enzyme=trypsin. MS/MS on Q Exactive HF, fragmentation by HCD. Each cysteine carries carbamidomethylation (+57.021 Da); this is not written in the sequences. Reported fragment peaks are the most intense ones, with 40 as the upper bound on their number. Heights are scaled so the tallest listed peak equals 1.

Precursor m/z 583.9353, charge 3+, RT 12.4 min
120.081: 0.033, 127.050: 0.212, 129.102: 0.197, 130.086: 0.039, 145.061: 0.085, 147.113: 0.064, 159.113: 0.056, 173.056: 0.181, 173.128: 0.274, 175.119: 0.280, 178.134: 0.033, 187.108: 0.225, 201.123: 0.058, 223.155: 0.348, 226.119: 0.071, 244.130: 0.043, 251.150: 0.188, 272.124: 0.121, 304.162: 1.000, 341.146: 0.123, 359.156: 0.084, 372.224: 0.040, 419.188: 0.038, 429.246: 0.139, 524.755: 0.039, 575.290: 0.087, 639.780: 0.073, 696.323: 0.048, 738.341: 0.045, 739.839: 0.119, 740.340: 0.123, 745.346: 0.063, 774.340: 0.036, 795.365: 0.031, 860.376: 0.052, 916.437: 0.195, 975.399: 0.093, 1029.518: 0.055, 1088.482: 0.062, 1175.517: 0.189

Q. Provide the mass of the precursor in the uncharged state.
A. 1748.784 Da; that is (m/z − 1.00728) times 3.

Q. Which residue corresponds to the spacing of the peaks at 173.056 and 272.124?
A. Between the peaks lies a gap of 99.068, matching valine (V), for which the residue mass is 99.068.

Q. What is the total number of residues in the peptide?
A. It contains 15 residues.

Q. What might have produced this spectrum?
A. GDVSIDDEKTDRDER
Match probability: 99%

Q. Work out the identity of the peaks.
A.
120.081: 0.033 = ?, 127.050: 0.212 = ?, 129.102: 0.197 = ?, 130.086: 0.039 = ?, 145.061: 0.085 = a2, 147.113: 0.064 = ?, 159.113: 0.056 = VS-28 internal, 173.056: 0.181 = b2, 173.128: 0.274 = SI-28 internal, 175.119: 0.280 = y1, 178.134: 0.033 = ?, 187.108: 0.225 = VS internal, 201.123: 0.058 = SI internal, 223.155: 0.348 = ?, 226.119: 0.071 = ?, 244.130: 0.043 = a3, 251.150: 0.188 = ?, 272.124: 0.121 = b3, 304.162: 1.000 = y2, 341.146: 0.123 = b4-18, 359.156: 0.084 = b4, 372.224: 0.040 = ?, 419.188: 0.038 = y3, 429.246: 0.139 = ?, 524.755: 0.039 = y8^2, 575.290: 0.087 = y4, 639.780: 0.073 = y10^2, 696.323: 0.048 = y11^2, 738.341: 0.045 = ?, 739.839: 0.119 = y12^2, 740.340: 0.123 = y12^2+i, 745.346: 0.063 = ?, 774.340: 0.036 = y6-17, 795.365: 0.031 = ?, 860.376: 0.052 = ?, 916.437: 0.195 = ?, 975.399: 0.093 = ?, 1029.518: 0.055 = ?, 1088.482: 0.062 = ?, 1175.517: 0.189 = b11

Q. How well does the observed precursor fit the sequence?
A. The deviation from the calculated m/z of 583.9344 is +1.6 ppm.

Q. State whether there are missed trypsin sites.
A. 2; cleavage was missed after K9 and R12.

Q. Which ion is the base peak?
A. mz=304.162; ion=y2; description=the last 2 residues (ER), charge 1+